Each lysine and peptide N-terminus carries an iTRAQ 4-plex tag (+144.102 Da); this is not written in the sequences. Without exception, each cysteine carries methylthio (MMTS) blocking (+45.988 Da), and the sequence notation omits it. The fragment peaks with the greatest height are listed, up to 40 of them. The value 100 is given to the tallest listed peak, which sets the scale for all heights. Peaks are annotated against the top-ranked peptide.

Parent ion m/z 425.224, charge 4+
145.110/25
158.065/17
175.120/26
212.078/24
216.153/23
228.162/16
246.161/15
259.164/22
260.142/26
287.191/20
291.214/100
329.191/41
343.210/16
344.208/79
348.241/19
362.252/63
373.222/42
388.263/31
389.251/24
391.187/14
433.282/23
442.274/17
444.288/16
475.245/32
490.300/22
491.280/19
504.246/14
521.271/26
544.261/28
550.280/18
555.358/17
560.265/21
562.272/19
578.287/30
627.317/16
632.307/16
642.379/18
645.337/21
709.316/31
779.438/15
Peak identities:
291.214 y1
362.252 y2
433.282 y3
779.438 y7
344.208 b3
475.245 b4
562.272 b5
709.316 b6
544.261 b5-H2O
145.110 intact tag
Hits: {"AAGMSM(+15.99)IPTSTGAAK": "98%"}
Share of listed intensity explained: 39%
Observed mass: 1696.867 Da
Stretches of unproven order: A1-G3, I7-P8, T9-G12

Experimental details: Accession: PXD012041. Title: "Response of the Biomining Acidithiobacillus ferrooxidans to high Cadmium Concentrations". The biological source of the sample is Acidithiobacillus ferrooxidans ATCC 53993. The peptides result from digestion with trypsin. Source instrument: TripleTOF 5600.